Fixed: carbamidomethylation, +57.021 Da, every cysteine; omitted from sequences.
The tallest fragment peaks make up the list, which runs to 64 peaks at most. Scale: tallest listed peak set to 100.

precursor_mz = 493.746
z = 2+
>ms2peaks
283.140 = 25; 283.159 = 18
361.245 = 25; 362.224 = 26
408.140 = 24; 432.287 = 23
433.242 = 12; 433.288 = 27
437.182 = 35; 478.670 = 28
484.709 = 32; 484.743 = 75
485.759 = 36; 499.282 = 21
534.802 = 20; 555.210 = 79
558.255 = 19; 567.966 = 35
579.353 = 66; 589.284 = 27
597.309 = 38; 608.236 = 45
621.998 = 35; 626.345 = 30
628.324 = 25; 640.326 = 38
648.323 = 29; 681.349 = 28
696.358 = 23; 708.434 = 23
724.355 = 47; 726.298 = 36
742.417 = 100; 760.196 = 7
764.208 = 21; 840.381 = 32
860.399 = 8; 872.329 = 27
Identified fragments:
- y2 +K(hib)K, 361.245
- y3 +A, 432.287
- y4 +F, 579.353
- y5 +Y, 742.417
- b3 +EDY, 408.140
- b4 +F, 555.210
- b6 +AK(hib), 840.381
- b5-H2O, 608.236
- prec-H2O 2+, 484.743
Match: EDYFAK(hib)K
Chance of being right: 85%
Alternative assignments: EDYFAKK(hib), 5%
Molecular formula: C46H67N9O15
Cleavages seen: 5 of 6
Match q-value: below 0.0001
Precursor neutral mass: 985.477 Da

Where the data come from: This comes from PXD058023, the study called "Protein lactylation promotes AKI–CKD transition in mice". The sample under study is from Mus musculus. The sample: material: kidney. Peptides were produced with trypsin as the protease. Note that the instrument was timsTOF Pro. Charge deconvolution was applied to those fragments whose charge was readable.